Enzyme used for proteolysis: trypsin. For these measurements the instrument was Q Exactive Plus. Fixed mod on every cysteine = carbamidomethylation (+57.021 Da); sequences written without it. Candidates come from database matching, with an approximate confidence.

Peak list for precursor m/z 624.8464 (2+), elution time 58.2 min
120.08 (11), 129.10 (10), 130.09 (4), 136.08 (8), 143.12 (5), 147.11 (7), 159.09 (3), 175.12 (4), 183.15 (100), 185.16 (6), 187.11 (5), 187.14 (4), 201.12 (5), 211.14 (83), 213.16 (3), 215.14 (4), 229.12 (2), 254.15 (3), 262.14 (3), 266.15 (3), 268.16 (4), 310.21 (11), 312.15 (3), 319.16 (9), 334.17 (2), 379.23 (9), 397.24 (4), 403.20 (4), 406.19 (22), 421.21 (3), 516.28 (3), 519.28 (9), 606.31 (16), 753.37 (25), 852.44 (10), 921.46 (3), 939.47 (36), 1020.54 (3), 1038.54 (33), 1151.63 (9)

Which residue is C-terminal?
K, lysine.

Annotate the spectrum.
147.11 y1
262.14 y2
319.16 y3
406.19 y4
519.28 y5
606.31 y6
753.37 y7
852.44 y8
939.47 y9
1038.54 y10
1151.63 y11
211.14 b2
310.21 b3
397.24 b4
129.10 y1-H2O
130.09 y1-NH3
921.46 y9-H2O
1020.54 y10-H2O
379.23 b4-H2O
183.15 a2
185.16 internal LV-CO
187.11 internal VS
201.12 internal SL
213.16 internal LV
334.17 internal SVF
421.21 internal SVFS
120.08 imm(F)

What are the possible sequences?
PLVSVFSLSGDK
Match probability: 99%

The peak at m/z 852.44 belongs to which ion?
The identity of the m/z 852.44 peak is y8: the last 8 residues (VFSLSGDK), charge 1+.